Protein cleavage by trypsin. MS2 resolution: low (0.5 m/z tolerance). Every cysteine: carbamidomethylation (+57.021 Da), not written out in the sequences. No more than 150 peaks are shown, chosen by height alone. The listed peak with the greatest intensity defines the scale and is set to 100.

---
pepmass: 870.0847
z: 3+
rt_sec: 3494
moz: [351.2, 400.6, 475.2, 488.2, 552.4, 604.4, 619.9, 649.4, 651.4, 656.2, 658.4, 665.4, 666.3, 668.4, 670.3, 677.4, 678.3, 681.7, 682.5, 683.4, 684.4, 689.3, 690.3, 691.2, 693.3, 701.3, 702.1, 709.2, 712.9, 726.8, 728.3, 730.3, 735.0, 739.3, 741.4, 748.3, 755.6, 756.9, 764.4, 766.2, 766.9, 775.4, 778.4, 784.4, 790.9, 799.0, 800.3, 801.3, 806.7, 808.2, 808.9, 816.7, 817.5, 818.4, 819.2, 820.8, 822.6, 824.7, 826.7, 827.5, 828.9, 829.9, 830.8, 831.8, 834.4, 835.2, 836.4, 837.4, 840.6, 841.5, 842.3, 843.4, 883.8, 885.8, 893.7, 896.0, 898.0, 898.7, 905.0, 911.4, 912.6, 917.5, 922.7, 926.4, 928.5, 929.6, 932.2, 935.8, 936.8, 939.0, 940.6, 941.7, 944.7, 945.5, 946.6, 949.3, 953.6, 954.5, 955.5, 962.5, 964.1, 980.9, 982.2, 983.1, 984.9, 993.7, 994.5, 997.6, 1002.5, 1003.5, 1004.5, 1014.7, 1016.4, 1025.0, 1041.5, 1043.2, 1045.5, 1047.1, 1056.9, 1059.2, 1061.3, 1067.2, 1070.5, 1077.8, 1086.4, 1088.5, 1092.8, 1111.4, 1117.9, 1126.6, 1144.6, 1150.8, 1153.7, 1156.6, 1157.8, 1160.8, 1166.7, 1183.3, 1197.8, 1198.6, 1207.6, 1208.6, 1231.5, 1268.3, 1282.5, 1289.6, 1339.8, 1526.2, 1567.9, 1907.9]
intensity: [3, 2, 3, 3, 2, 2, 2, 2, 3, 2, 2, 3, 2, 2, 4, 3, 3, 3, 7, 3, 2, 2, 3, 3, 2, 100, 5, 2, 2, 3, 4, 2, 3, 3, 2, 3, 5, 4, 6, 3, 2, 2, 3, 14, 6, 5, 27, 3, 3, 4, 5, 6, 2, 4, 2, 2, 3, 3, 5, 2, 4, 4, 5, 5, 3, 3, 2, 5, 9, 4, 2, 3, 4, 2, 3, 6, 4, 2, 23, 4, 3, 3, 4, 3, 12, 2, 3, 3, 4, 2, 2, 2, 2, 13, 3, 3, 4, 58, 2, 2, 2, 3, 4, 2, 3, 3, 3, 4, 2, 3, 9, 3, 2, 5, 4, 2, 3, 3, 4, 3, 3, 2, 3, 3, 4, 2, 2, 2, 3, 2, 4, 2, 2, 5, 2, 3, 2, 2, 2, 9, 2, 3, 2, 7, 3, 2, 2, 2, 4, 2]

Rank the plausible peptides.
- VIDCLYTCKEGLDLQVPEDANR - 0.99

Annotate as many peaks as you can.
{"475.2": "y4", "701.3": "y6", "800.3": "y7", "928.5": "y8", "1041.5": "y9", "1156.6": "y10", "728.3": "y13²⁺", "1004.5": "y17²⁺", "1198.6": "y20²⁺", "488.2": "b4", "764.4": "b6", "1282.5": "b10", "726.8": "b12²⁺", "784.4": "b13²⁺", "840.6": "b14²⁺", "905.0": "b15²⁺", "1907.9": "b16", "954.5": "b16²⁺", "911.4": "y8-NH3", "945.5": "b16-H2O²⁺", "702.1": "y6 iso1", "801.3": "y7 iso1", "912.6": "y8-NH3 iso1", "929.6": "y8 iso1", "1157.8": "y10 iso1"}

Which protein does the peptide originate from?
Calsyntenin-1 (Clstn1, Q9EPL2, Mus musculus), residues 554 to 575.

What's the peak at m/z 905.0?
m/z: 905.0 | Ion: b15²⁺ | Description: the first 15 residues (VIDCLYTCKEGLDLQ), charge 2+

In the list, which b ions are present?
b4, b6, b10, b12, b13, b14, b15 and b16.